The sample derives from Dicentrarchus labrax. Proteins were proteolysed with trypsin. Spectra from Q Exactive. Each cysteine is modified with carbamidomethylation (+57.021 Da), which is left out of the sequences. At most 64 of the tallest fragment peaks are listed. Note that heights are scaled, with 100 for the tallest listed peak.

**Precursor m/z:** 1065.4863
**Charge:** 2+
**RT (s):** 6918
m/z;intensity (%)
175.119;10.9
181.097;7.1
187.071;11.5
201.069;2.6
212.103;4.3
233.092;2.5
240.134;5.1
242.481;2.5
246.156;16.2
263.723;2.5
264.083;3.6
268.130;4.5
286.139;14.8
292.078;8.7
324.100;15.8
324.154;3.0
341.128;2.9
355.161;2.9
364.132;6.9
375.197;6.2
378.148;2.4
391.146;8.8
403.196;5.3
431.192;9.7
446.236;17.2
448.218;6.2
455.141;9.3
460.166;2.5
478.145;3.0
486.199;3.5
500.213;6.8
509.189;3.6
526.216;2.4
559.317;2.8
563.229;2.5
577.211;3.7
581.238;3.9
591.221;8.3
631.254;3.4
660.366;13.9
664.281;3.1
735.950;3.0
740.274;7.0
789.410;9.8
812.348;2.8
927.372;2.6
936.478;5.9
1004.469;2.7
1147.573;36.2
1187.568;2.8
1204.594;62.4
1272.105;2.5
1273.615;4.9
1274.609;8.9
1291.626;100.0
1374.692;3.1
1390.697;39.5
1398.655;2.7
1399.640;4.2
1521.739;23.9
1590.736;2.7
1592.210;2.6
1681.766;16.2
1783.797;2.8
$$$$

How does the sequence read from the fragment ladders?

In neutral form, the 2+ precursor at m/z 1065.4863 has a mass of 2128.958 Da.

With water plus a proton (19.018) as the starting point, the y ladder from the C-terminus reads:
y1 175.119: +156.101 = R
y2 246.156: +71.037 = A
y3 375.197: +129.041 = E
y4 446.236: +71.039 = A
y5 559.317: +113.081 = L/I
y6 660.366: +101.049 = T
y7 789.410: +129.044 = E
y8 936.478: +147.068 = F
y10 1147.573: +211.095 = perhaps N + P (order unknown)
y11 1204.594: +57.021 = G
y12 1291.626: +87.032 = S
y13 1390.697: +99.071 = V
y14 1521.739: +131.042 = M
y15 1681.766: +160.027 = C(+57.02)
What remains between the final y ion and the whole peptide (MH+)? 448.20 = an open gap

Reading from the N-terminal end, the b series starts at a proton (1.007):
b? 187.071: +186.064 = perhaps W, or A + D, or E + G (order unknown)
b? 286.139: +99.068 = V
b? 740.274: +454.135 = an open gap

Across the two ladders, b 286.139 to the complement of y 1681.766: 163.07 = Y

These singly charged ions give only part of the sequence: [186.064]VYCMVSG[211.095]FETLAEAR. Mass does not tell L from I, so L stands for either.

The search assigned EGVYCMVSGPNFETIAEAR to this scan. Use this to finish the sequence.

186.064 = EG (calculated 186.064)
211.095 = PN (calculated 211.096)
The whole peptide comes to 2128.956 Da, against 2128.958 measured.

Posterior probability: 0.99
Ion assignments: y1 = 175.12 | b2 = 187.07 | int. PN = 212.10 | y2 = 246.16 | int. CM-CO = 264.08 | b3-H2O = 268.13 | b3 = 286.14 | int. CM = 292.08 | int. YC = 324.10 | y3 = 375.20 | int. CMV = 391.15 | b4-H2O = 431.19 | y4 = 446.24 | int. YCM = 455.14 | y5 = 559.32 | b5-H2O = 591.22 | y6 = 660.37 | b6 = 740.27 | y7 = 789.41 | y8 = 936.48 | y10 = 1147.57 | y11-NH3 = 1187.57 | y11 = 1204.59 | y12-H2O = 1273.62 | y12-NH3 = 1274.61 | y12 = 1291.63 | y13 = 1390.70 | y14 = 1521.74 | y15 = 1681.77